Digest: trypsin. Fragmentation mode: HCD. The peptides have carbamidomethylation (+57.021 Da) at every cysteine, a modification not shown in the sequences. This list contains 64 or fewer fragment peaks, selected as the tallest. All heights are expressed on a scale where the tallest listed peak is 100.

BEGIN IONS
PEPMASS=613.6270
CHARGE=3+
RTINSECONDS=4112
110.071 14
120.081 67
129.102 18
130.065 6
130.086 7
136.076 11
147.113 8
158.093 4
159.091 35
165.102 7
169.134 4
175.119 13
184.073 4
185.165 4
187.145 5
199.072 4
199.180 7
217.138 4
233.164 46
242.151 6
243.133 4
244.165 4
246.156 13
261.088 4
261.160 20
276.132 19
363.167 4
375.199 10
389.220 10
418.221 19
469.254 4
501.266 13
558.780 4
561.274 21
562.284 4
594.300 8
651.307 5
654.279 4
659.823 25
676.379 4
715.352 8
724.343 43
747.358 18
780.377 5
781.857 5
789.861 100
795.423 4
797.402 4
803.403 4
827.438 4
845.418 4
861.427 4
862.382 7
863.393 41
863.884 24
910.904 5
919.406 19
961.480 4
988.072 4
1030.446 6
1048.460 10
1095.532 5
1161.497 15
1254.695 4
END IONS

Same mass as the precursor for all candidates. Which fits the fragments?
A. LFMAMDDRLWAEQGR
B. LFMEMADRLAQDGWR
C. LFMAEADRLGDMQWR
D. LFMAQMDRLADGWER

B, that is, LFMEMADRLAQDGWR. Ion types: b and y; matched: 5 for A, 11 for B, 5 for C and 5 for D.

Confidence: confident
Assigned peaks:
120.081  imm F
158.093  y1-17
159.091  imm W
175.119  y1
233.164  a2
261.088  internal-ME
261.160  b2
418.221  y3
501.266  y8^2
558.780  y9^2
594.300  y10^2
651.307  y11-17^2
659.823  y11^2
724.343  y12^2
789.861  y13^2
845.418  y7
863.393  y14^2